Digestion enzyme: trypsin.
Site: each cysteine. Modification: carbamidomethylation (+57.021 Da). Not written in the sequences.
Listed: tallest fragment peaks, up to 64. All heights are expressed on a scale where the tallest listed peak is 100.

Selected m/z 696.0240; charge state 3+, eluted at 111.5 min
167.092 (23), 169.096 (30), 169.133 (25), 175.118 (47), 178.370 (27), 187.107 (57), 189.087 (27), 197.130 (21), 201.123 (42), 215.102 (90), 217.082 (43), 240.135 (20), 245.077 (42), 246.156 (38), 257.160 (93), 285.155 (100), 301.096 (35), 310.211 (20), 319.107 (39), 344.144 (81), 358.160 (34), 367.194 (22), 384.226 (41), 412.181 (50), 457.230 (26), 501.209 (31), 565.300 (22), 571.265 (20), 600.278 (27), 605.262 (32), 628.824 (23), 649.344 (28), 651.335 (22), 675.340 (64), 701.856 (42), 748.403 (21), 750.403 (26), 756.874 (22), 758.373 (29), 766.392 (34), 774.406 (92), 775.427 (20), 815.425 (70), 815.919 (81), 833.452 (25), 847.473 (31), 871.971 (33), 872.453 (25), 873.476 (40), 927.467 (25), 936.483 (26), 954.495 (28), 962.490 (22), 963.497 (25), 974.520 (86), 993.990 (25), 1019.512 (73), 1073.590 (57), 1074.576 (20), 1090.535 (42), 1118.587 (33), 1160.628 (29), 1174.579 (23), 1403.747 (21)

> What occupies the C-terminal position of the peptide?
Lysine, symbol K.

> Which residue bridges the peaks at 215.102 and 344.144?
A residue mass of 129.043, that of glutamate (E), matches the observed gap of 129.042.

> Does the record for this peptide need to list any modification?
Negative.

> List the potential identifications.
VDEIVQFHVGDVVTCLQK
Posterior probability: 99%

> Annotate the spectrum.
257.160 y2-H2O; 215.102 b2; 344.144 b3; 815.919 y14^2+ iso1; 1019.512 y9; 815.425 y14^2+; 187.107 a2; 701.856 y12^2+; 358.160 internal-DEI; 1118.587 y10; 871.971 y15^2+; 847.473 y7; 649.344 y5; 936.483 y16^2+; 457.230 b4; 993.990 y17^2+; 963.497 y8 iso1; 927.467 y16-H2O^2+; 756.874 y13-H2O^2+; 962.490 y8; 748.403 y6

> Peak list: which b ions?
b2, b3 and b4.